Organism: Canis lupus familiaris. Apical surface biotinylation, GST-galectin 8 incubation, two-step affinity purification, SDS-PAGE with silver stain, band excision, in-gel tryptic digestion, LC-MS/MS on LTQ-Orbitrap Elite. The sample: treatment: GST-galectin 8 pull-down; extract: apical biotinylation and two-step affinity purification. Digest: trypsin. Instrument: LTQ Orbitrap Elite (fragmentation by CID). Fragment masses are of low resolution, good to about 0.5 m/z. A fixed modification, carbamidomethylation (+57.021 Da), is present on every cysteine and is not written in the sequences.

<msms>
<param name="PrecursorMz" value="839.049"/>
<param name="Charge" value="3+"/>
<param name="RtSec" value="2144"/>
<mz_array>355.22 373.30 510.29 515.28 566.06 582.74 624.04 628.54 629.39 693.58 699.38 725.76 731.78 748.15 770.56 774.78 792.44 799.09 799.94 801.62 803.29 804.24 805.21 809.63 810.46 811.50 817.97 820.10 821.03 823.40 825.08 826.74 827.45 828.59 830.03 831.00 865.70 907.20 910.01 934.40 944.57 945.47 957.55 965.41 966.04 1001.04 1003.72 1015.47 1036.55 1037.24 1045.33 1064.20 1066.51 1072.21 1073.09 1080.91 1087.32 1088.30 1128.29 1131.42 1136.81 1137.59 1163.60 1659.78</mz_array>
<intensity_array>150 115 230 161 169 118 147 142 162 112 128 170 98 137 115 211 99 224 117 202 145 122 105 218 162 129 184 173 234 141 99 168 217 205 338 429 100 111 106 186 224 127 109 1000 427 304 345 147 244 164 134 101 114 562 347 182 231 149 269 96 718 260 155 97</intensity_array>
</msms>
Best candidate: KAAAPAPEEEM[Oxidation]DECE[Methyl]QALAAEPK - 45%; else KAAAPAPEEEM[Oxidation]D[Methyl]ECEQALAAEPK - 15%; else KAAAPAPEEE[Methyl]M[Oxidation]DECEQALAAEPK - 10%; else KAAAPAPEEEM[Oxidation]DE[Methyl]CEQALAAEPK - 10%; else something unlisted - 20%
Measured neutral mass: 2514.125 Da
Peak labels for the leading candidate: 1136.81 [b21++] | 1072.21 [b20++] | 1003.72 [y17++] | 1001.04 [b18++] | 1036.55 [b19++] | 1087.32 [y19++] | 510.29 [b6] | 944.57 [b17++] | 827.45 [y8] | 566.06 [y10++] | 515.28 [y5] | 355.22 [y3-H2O] | 628.54 [y6 or b12++] | 699.38 [y7] | 373.30 [y3] | 693.58 [b13++]